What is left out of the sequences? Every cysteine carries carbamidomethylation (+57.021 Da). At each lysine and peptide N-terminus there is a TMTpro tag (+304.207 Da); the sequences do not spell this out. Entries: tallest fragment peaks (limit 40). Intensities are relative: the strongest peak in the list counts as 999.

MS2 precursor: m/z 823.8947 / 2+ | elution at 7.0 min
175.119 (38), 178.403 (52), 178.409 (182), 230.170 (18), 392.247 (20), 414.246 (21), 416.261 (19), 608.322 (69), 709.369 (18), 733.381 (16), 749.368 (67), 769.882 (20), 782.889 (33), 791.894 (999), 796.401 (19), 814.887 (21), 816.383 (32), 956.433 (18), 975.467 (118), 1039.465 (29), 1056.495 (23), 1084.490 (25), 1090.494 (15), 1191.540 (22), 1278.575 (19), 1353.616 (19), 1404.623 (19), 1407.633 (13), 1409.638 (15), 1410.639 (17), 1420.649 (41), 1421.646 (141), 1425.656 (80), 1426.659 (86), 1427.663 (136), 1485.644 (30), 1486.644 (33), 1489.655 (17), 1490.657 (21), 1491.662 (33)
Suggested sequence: STDTSCQM[Oxidation]AGLR (confidence 90%)
Calculated mass: 1645.7724 Da
Mass error: +1.5 ppm
Cleavages seen: 8 of 11
Source protein: Kinetochore protein Spc25 (SPC25, Q9HBM1)
Position in protein: 22-33
Taxon: Homo sapiens
Neutral mass: 1645.775 Da
Ion assignments: y1 175.119, b1 392.247, y4 416.261, b3 608.322, b4 709.369, precursor-CH4SO++ 791.894, b5 796.401, precursor-H2O++ 814.887, b6 956.433, y9-CH4SO 975.467, y9 1039.465, a7 1056.495, b7 1084.490, y10-CH4SO 1090.494, y11-CH4SO 1191.540

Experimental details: Taxon: Homo sapiens. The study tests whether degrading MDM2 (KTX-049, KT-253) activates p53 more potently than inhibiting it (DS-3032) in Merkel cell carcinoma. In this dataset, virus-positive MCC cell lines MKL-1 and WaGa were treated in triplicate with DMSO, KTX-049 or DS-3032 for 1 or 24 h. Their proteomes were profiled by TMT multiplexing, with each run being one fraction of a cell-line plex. The proteins underwent trypsin digestion. Acquired on Orbitrap Fusion Lumos with HCD.